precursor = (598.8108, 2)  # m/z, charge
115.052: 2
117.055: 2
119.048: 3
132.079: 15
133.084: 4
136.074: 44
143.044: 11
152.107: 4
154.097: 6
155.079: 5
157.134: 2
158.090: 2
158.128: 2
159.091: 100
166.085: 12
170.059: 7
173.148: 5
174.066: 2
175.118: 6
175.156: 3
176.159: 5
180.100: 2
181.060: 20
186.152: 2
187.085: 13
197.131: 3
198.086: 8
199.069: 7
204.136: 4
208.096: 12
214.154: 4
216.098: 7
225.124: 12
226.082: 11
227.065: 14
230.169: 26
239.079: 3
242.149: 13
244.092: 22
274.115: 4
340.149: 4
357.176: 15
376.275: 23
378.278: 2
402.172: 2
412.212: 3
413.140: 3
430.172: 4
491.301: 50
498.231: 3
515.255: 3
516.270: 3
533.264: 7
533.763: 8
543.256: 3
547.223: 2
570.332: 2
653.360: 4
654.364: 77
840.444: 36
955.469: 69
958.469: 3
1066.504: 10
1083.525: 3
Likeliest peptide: IQDWYDK[+229.1629]
Estimated confidence: secure, 99%
Molecular formula: C53[13C]4H82N11[15N]O16 | Error: -0.5 ppm | Share of listed intensity explained: 70% | Bond coverage: 6 of 6 | From protein: Keratin, type I cytoskeletal 9 (KRT9, P35527) | Measured neutral mass: 1195.607 Da | Order not fixed by the main ion series: none
Ion assignments: y1 376.28; y2 491.30; y3 654.36; y4 840.44; y5 955.47; y6 1083.53; b2 242.15; b3 357.18; b4 543.26; y4-NH3(2+) 412.21; y6-NH3 1066.50; y6-H2O(2+) 533.26; b2-NH3 225.12; b3-NH3 340.15; a2 214.15; internal-QD-CO 216.10; internal-QD 244.09; internal-QDW 430.17; immonium Y 136.07; immonium W 159.09; whole tag 230.17; y6-H2O(2+)+i 533.76

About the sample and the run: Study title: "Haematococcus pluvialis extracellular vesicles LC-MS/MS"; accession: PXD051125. The sample: organism: Haematococcus pluvialis; material: extracellular vesicles from culture medium; treatment: high light (350 µmol/m2/s) and sodium acetate (45 mM) stress; extract: exosome protein extraction kit, tryptic peptides; method: TMT labelling, HPLC fractionation, LC-MS/MS. Proteins were proteolysed with trypsin.